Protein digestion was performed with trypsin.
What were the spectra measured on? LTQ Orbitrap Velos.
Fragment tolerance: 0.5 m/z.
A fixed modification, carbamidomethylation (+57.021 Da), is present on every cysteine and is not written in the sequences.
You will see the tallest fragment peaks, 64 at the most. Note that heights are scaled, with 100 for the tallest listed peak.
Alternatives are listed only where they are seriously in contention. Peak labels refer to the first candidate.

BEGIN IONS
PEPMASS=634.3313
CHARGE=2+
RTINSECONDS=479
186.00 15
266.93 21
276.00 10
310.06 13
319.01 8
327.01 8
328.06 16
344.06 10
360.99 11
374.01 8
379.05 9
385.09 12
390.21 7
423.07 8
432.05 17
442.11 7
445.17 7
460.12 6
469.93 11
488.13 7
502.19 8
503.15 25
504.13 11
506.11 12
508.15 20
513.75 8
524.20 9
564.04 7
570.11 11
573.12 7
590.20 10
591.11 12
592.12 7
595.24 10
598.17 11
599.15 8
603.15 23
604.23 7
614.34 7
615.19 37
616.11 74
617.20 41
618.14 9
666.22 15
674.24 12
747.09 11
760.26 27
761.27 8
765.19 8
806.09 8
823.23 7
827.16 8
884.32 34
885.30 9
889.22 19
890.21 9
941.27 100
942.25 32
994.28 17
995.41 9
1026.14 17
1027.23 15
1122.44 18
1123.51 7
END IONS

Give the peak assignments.
432.05 y(3) +AWR, 503.15 y(4) +A, 760.26 y(6) +KE, 513.75 y(8)++ +HE, 379.05 b(3) +LQH, 508.15 b(4) +E, 765.19 b(6) +KE, 344.06 y(2)-NH3, 615.19 y(5)-NH3, 360.99 y(2) or b(3)-H2O, 889.22 y(7) or b(8)-H2O, 504.13 y(4) isotope, 761.27 y(6) isotope

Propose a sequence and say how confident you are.
LQHEKEAAWR
ID confidence: firm, 99%